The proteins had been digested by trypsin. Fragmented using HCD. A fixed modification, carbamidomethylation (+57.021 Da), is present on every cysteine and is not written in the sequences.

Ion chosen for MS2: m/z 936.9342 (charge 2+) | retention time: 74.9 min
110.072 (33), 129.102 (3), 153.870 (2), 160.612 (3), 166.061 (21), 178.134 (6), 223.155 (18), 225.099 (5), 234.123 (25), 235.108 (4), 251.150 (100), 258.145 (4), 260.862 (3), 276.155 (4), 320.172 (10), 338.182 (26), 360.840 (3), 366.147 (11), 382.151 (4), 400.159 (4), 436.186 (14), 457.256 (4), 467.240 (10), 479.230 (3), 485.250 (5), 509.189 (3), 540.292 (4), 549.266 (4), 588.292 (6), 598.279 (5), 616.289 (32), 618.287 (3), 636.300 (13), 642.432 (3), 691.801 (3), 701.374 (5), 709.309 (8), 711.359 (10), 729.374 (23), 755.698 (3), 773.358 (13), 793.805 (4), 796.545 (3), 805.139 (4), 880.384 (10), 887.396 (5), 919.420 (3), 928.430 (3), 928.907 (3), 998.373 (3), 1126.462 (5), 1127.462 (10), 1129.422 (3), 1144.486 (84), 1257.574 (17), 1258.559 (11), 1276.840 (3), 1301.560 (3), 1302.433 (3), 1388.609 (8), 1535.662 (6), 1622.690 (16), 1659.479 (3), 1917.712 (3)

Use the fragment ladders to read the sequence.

With a charge of 2+, the precursor at m/z 936.9342 amounts to 1871.854 Da as a neutral molecule.

y ions, from the C-terminus, starting at water plus a proton (19.018):
y2 276.155: +257.137 = possibly E + K, or R + T (order not shown)
y3 436.186: +160.031 = C(+57.02)
y4 549.266: +113.080 = L/I
y5 636.300: +87.034 = S
y6 773.358: +137.058 = H
y7 887.396: +114.038 = N
y9 1144.486: +257.090 = possibly C(+57.02) + P, or E + Q (order not shown)
y10 1257.574: +113.088 = L/I
y11 1388.609: +131.035 = M
y12 1535.662: +147.053 = F
The gap from the last y ion to the whole peptide (MH+) is 337.20, which corresponds to an unread stretch

The b series goes from the N-terminus, and its starting value is a proton (1.007):
b2 251.150: +250.143 = possibly H + L/I (order not shown)
b3 338.182: +87.032 = S
b4 485.250: +147.068 = F
b5 616.289: +131.039 = M
b6 729.374: +113.085 = L/I

Partial sequence: <gap 250.143>SFML<gap 257.090>NHSLC<gap 257.137>. Read L as L or I.

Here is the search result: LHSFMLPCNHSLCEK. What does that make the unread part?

LH weighs 250.143, for the gap of 250.143.
PC(+57.02) weighs 257.083, for the gap of 257.090.
EK weighs 257.138, for the gap of 257.137.
The whole peptide comes to 1871.848 Da, against 1871.854 measured.

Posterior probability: 0.99
Peaks accounted for:
- imm. H, 110.072
- y1-H2O, 129.102
- a2, 223.155
- int. HS, 225.099
- int. SF, 235.108
- b2, 251.150
- y2-H2O, 258.145
- y2, 276.155
- b3-H2O, 320.172
- b3, 338.182
- int. SFM, 366.147
- y3, 436.186
- a4, 457.256
- b4-H2O, 467.240
- int. SFML, 479.230
- b4, 485.250
- int. PCNH, 509.189
- y4, 549.266
- a5, 588.292
- b5-H2O, 598.279
- b5, 616.289
- y5-H2O, 618.287
- y5, 636.300
- a6, 701.374
- int. PCNHSL, 709.309
- b6-H2O, 711.359
- b6, 729.374
- y6, 773.358
- y14 2+, 880.384
- y7, 887.396
- y9-H2O, 1126.462
- y9-NH3, 1127.462
- y9, 1144.486
- y10, 1257.574
- y11, 1388.609
- y12, 1535.662